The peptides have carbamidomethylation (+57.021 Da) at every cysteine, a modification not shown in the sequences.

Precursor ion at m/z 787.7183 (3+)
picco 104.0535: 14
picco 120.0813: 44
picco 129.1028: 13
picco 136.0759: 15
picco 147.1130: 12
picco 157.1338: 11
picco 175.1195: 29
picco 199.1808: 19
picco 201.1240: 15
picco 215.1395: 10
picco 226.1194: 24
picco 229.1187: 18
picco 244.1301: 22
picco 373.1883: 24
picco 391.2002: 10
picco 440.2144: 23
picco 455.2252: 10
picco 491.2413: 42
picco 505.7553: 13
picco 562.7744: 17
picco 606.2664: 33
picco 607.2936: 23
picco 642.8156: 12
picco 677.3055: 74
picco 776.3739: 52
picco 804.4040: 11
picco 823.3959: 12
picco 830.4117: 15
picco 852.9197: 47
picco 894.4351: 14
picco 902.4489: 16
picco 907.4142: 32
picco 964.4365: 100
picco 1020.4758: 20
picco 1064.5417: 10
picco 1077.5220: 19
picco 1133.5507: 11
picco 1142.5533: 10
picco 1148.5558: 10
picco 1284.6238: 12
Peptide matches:
  AATFPVQDPASGAALGMVADCGVR (high)
Matched intensity: 65%; Bonds covered: 13 of 23; Protein match: Succinate-semialdehyde dehydrogenase, mitochondrial (ALDH5A1, P51649); Location: 73-96; Protein's organism: Homo sapiens
Annotated peaks:
picco 104.0535: 14 [M immonium]
picco 120.0813: 44 [F immonium]
picco 129.1028: 13 [n/a]
picco 136.0759: 15 [n/a]
picco 147.1130: 12 [n/a]
picco 157.1338: 11 [n/a]
picco 175.1195: 29 [y1]
picco 199.1808: 19 [n/a]
picco 201.1240: 15 [n/a]
picco 215.1395: 10 [n/a]
picco 226.1194: 24 [b3-18]
picco 229.1187: 18 [n/a]
picco 244.1301: 22 [b3]
picco 373.1883: 24 [b4-18]
picco 391.2002: 10 [b4]
picco 440.2144: 23 [internal PVQD]
picco 455.2252: 10 [internal PASGAA]
picco 491.2413: 42 [y4]
picco 505.7553: 13 [n/a]
picco 562.7744: 17 [n/a]
picco 606.2664: 33 [y5]
picco 607.2936: 23 [n/a]
picco 642.8156: 12 [n/a]
picco 677.3055: 74 [y6]
picco 776.3739: 52 [y7]
picco 804.4040: 11 [n/a]
picco 823.3959: 12 [n/a]
picco 830.4117: 15 [b8]
picco 852.9197: 47 [n/a]
picco 894.4351: 14 [n/a]
picco 902.4489: 16 [n/a]
picco 907.4142: 32 [y8]
picco 964.4365: 100 [y9]
picco 1020.4758: 20 [n/a]
picco 1064.5417: 10 [n/a]
picco 1077.5220: 19 [y10]
picco 1133.5507: 11 [n/a]
picco 1142.5533: 10 [b12]
picco 1148.5558: 10 [y11]
picco 1284.6238: 12 [b14]

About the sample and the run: The sample was taken from Homo sapiens. Conditions of this sample: material: colorectal tissue, microdissected cells (FFPE); clinical group: adenoma. Ions fragmented via HCD.